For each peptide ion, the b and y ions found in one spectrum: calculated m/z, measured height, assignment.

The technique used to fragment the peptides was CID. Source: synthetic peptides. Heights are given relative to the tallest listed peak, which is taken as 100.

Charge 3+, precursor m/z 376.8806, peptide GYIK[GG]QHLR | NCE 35
454.775  100 <y6++>,
398.233  29 <y5++>,
221.092  8 <b2>,
334.176  2 <b3>,
425.262  2 <y3>,
536.307  2 <y7++>,
175.119  1 <y1>,
277.164  1 <y4++>,
288.203  1 <y2>,
288.661  1 <b4++>,
352.690  1 <b5++>,
553.320  1 <y4>

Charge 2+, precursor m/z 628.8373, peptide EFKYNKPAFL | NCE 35
489.756  100 <b8++>,
564.316  49 <y9++>,
490.782  21 <y8++>,
852.461  21 <y7>,
447.260  14 <y4>,
563.290  10 <b9++>,
689.398  9 <y6>,
575.355  5 <y5>,
810.414  5 <b6>,
279.170  4 <y2>,
980.556  4 <y8>,
568.277  3 <b4>,
978.504  3 <b8>,
277.118  2 <b2>,
405.213  1 <b3>,
682.320  1 <b5>

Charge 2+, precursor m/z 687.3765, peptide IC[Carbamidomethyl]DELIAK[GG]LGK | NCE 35
630.393  100 <y5>,
1100.631  40 <y9>,
743.477  38 <y6>,
631.276  37 <b5>,
559.356  26 <y4>,
744.360  24 <b6>,
518.192  17 <b4>,
856.561  16 <y7>,
1057.535  14 <b8>,
317.218  13 <y3>,
815.397  12 <b7>,
1170.619  12 <b9>,
985.604  10 <y8>,
274.122  9 <b2>,
389.149  7 <b3>,
1227.640  7 <b10>,
204.134  3 <y2>,
585.813  3 <b9++>,
614.324  3 <b10++>,
550.819  2 <y9++>,
1260.662  2 <y10>

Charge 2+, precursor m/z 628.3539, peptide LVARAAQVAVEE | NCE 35
979.605  100 <b10>,
554.827  66 <b11++>,
490.306  51 <b10++>,
809.499  41 <b8>,
880.536  37 <b9>,
447.209  25 <y4>,
277.103  24 <y2>,
440.298  17 <b4>,
376.171  16 <y3>,
546.277  16 <y5>,
710.431  16 <b7>,
582.372  9 <b6>,
511.335  8 <b5>,
674.336  6 <y6>,
1108.647  5 <b11>,
522.278  3 <y10++>,
571.812  3 <y11++>,
213.160  2 <b2>,
405.253  2 <b8++>,
816.410  2 <y8>,
1043.548  2 <y10>,
745.373  1 <y7>

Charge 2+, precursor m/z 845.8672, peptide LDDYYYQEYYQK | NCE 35
1021.463  100 <y7>,
1184.526  61 <y8>,
858.399  36 <y6>,
601.298  33 <y4>,
730.341  33 <y5>,
670.272  24 <b5>,
438.235  23 <y3>,
1253.500  21 <b9>,
833.335  16 <b6>,
1090.436  15 <b8>,
961.394  13 <b7>,
344.145  12 <b3>,
731.812  12 <y10++>,
1347.589  12 <y9>,
507.209  11 <b4>,
1544.622  11 <b11>,
1416.563  9 <b10>,
1462.616  9 <y10>,
275.171  4 <y2>,
592.767  2 <y8++>,
674.298  2 <y9++>,
789.325  2 <y11++>,
1577.643  1 <y11>